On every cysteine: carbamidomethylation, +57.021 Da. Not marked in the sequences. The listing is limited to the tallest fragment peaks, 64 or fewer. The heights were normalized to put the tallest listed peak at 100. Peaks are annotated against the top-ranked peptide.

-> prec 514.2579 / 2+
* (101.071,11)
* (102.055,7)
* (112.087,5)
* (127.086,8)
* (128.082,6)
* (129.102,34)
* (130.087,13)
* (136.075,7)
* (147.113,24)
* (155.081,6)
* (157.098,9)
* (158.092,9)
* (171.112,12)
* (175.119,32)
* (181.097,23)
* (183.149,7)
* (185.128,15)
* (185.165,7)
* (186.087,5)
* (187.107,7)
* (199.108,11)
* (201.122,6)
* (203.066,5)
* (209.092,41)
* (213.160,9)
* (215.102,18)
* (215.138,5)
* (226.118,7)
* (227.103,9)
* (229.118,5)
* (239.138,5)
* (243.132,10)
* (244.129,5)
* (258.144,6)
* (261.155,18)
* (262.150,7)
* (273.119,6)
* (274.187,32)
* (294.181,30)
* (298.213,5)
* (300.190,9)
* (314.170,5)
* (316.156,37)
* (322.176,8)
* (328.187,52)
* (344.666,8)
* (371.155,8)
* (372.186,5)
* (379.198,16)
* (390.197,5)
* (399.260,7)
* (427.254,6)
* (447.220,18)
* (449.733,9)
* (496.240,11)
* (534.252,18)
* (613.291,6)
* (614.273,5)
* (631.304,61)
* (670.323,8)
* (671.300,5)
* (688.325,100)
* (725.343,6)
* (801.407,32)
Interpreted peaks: y1 +K at 147.11, y2 +N at 261.16, y3 +E at 390.20, y4 +G at 447.22, y5 +S at 534.25, y6 +P at 631.30, y6^2+ at 316.16, y7 +G at 688.33, y7^2+ at 344.67, y8 +L at 801.41, y9^2+ +P at 449.73, b2 +EP at 227.10, y1-H2O at 129.10, y1-NH3 at 130.09, y2-NH3 at 244.13, y3-H2O at 372.19, y6-H2O at 613.29, y6-NH3 at 614.27, y7-H2O at 670.32, y7-NH3 at 671.30, b2-H2O at 209.09, b3-H2O at 322.18, b4-H2O at 379.20, a1 at 102.06, a2 at 199.11, int GP-CO at 127.09, int GP at 155.08, int LG at 171.11, int PSGE at 371.16
Hits:
1. EPLGPSGENK [99%]
Modifications: none; Calculated mass: 1026.4982 Da; Precursor mass error: +3.0 ppm; Explained intensity: 58%; Cleavages seen: 9 of 9; Source protein: Photosystem II 10 kDa polypeptide, chloroplastic (AXG93_1356s1000, A0A176WR39); Residues: 59-68; Taxon: Marchantia polymorpha; Stretches of unproven order: none

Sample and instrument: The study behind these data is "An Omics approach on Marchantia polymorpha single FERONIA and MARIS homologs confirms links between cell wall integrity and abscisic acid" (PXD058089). The sample was obtained from Marchantia polymorpha. Experimental condition: run type: fraction series; material: thallus with rhizoids; pooled conditions: Tak-1, Tak-2, Mpfer-1, Mpmri-1; extract: strong cation exchange fractionation; fraction: SCX fraction 5. Digested with trypsin. Instrument: Q Exactive Plus, HCD.